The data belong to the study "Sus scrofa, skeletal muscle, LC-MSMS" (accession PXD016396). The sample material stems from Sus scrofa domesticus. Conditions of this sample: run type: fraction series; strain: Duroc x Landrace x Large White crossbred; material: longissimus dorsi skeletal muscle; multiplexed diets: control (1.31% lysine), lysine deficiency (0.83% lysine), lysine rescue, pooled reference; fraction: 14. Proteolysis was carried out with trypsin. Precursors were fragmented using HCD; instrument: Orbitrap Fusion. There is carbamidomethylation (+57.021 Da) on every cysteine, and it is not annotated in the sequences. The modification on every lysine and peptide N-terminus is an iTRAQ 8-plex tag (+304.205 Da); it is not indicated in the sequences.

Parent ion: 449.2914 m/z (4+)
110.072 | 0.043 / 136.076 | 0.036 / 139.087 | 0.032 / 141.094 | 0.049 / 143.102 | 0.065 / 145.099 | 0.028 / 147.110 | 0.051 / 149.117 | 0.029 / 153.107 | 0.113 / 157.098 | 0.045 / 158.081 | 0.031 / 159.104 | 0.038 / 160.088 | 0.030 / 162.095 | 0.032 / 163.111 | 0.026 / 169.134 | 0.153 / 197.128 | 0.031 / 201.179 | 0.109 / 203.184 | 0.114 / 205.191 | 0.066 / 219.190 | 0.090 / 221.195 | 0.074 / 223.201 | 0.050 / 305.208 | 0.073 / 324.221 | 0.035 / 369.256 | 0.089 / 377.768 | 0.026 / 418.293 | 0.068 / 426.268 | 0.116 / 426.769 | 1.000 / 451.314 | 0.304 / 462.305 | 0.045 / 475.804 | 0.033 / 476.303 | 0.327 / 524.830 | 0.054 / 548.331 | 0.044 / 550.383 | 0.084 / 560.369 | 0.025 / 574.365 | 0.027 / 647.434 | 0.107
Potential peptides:
#1 KDVPVPVK [0.99]
Theoretical neutral mass: 1793.1543 Da; Error: -9.9 ppm; Cleavages seen: 7 of 7; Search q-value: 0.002; Measured neutral mass: 1793.136 Da; Order taken from the database: none
Fragment assignments: 451.314 y1, 550.383 y2, 647.434 y3, 324.221 y3++, 369.256 b1++, 426.769 b2++, 476.303 b3++, 524.830 b4++, 574.365 b5++, 169.134 internal VP-CO, 197.128 internal VP, 305.208 whole tag